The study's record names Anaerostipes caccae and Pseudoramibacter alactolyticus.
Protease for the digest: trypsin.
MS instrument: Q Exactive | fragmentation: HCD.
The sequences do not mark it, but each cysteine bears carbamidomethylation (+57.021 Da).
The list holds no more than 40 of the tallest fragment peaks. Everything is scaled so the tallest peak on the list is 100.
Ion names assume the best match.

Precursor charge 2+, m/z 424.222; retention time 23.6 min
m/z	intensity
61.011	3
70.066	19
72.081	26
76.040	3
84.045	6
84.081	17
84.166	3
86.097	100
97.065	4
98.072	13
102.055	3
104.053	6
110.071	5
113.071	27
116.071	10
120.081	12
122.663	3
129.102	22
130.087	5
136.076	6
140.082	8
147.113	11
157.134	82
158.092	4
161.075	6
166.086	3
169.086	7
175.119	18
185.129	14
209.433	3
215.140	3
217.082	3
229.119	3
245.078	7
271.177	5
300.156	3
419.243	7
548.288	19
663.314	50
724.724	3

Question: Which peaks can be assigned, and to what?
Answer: y1 (175.12), y3 (419.24), y4 (548.29), y5 (663.31), b2 (185.13), b3 (300.16), y1-NH3 (158.09), y2-NH3 (271.18), a2 (157.13), internal DE-CO (217.08), internal LD (229.12), internal DE (245.08), immonium E-H2O (84.05), immonium L/I (86.10), immonium E (102.06), immonium M (104.05)

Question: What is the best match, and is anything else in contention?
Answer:
1. ALDEMLR: 95%

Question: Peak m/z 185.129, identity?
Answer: The ion b2 gives the peak at m/z 185.129; it corresponds to the first 2 residues (AL), charge 1+.